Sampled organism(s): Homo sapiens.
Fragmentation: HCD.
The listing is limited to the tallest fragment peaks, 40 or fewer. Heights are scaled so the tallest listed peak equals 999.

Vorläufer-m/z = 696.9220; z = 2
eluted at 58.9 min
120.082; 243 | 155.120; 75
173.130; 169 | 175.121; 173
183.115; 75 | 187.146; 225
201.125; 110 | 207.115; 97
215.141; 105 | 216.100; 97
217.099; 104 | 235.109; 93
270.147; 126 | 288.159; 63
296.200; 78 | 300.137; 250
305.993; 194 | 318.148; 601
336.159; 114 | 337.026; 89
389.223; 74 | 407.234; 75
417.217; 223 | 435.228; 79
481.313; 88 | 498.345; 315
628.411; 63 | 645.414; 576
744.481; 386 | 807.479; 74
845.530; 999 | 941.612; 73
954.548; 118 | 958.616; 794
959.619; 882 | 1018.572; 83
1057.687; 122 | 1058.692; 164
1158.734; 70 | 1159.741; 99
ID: FSTVLTVFPILR
Reliability: 99%
Mods: none | Chemical formula: C68H109N15O16 | Share of listed intensity explained: 83% | Bond coverage: 8 of 11 | Protein match: Exocyst complex component 7 (EXOC7, Q9UPT5) | Protein positions: 426-437 | Neutral mass: 1391.829 Da
Ions assigned:
120.082; 243 (immonium F) | 155.120; 75 (unassigned)
173.130; 169 (int. TV-CO) | 175.121; 173 (y1)
183.115; 75 (int. TV-H2O) | 187.146; 225 (int. LT-CO)
201.125; 110 (int. TV) | 207.115; 97 (a2)
215.141; 105 (int. LT) | 216.100; 97 (unassigned)
217.099; 104 (b2-H2O) | 235.109; 93 (b2)
270.147; 126 (int. STV-H2O) | 288.159; 63 (int. STV)
296.200; 78 (unassigned) | 300.137; 250 (unassigned)
305.993; 194 (unassigned) | 318.148; 601 (b3-H2O)
336.159; 114 (b3) | 337.026; 89 (unassigned)
389.223; 74 (unassigned) | 407.234; 75 (a4)
417.217; 223 (b4-H2O) | 435.228; 79 (b4)
481.313; 88 (y4-NH3) | 498.345; 315 (y4)
628.411; 63 (unassigned) | 645.414; 576 (y5)
744.481; 386 (y6) | 807.479; 74 (unassigned)
845.530; 999 (y7) | 941.612; 73 (unassigned)
954.548; 118 (unassigned) | 958.616; 794 (y8)
959.619; 882 (y8 isotope) | 1018.572; 83 (unassigned)
1057.687; 122 (y9) | 1058.692; 164 (unassigned)
1158.734; 70 (y10) | 1159.741; 99 (y10 isotope)